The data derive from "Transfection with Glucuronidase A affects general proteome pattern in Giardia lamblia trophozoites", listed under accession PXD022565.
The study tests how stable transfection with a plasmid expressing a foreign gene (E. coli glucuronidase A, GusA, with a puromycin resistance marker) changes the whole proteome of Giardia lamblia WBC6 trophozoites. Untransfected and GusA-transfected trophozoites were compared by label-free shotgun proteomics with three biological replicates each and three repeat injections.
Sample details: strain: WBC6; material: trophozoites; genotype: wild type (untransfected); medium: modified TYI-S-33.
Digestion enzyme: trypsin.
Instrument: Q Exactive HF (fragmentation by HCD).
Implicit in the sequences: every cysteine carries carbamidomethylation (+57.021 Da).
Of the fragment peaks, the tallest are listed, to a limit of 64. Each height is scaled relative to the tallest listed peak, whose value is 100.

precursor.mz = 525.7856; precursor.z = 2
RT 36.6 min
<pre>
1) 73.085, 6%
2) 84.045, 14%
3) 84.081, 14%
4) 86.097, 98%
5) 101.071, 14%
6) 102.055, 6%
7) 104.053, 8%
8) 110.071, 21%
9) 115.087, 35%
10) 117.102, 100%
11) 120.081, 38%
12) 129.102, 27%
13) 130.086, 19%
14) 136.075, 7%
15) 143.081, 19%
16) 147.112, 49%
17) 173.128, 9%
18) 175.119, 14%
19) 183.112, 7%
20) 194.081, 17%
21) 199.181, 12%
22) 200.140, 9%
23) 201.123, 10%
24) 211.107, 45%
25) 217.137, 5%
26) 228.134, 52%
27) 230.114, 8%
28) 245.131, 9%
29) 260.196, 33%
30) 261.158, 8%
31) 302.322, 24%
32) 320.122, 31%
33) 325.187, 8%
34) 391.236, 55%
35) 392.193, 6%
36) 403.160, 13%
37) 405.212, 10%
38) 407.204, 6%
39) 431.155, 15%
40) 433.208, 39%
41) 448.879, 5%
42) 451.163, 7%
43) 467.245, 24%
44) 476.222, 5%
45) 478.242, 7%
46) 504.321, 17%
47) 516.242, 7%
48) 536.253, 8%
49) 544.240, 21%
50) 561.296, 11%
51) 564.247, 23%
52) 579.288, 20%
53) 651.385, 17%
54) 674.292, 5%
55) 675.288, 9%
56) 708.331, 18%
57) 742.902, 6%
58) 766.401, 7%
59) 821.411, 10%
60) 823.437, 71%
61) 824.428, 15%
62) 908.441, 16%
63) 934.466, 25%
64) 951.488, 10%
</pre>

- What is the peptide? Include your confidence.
  #1 VQGDFIMIK (confident)

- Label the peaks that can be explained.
  L/I immonium at 86.097; y7 at 823.437; y3 at 391.236; b2 at 228.134; y1 at 147.112; b2-NH3 at 211.107; GDFI internal at 433.208; F immonium at 120.081; y2 at 260.196; GDF internal at 320.122; y1-H2O at 129.102; y8-NH3 at 934.466; y8-H2O++ at 467.245; y1-NH3 at 130.086; y5 at 651.385; y4 at 504.321; Q immonium at 101.071; K-NH3 immonium at 84.081; Q-NH3 immonium at 84.045; y8 at 951.488; IM internal at 245.131; a2 at 200.140; FI internal at 261.158; M immonium at 104.053; IM-CO internal at 217.137

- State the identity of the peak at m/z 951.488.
  The peak at m/z 951.488 belongs to y8, i.e. the last 8 residues (QGDFIMIK), charge 1+.

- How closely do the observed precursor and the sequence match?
  Taking 525.7863 as the calculated m/z, the error equals -1.2 ppm.

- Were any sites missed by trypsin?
  None present.